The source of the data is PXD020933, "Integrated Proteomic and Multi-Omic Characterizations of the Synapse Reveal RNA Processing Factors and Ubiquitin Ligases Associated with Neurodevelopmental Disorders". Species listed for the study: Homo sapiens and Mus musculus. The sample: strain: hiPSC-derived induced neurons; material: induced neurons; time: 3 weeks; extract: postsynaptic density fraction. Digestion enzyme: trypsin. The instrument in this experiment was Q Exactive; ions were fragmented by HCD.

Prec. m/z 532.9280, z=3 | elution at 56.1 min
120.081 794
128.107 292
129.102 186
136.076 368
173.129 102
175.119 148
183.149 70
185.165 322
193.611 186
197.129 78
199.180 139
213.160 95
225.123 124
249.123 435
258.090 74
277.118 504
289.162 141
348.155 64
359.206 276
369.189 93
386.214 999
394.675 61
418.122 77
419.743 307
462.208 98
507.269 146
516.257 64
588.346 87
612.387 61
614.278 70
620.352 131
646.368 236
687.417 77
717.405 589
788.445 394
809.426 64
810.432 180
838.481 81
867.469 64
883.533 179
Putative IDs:
  [+42.0106]-LSKPC[+57.0215]C[+57.0215]YIFPGGR (40%)
Observed mass: 1595.762 Da
Interpreted peaks:
120.081 → immonium F
128.107 → a1
136.076 → immonium Y
175.119 → y1
193.611 → y4++
225.123 → b2-H2O
258.090 → internal PC[+57.0215]
289.162 → y3
369.189 → y4-NH3
386.214 → y4
394.675 → b6++
418.122 → internal PC[+57.0215]C[+57.0215]
516.257 → y5-NH3
646.368 → y6
809.426 → y7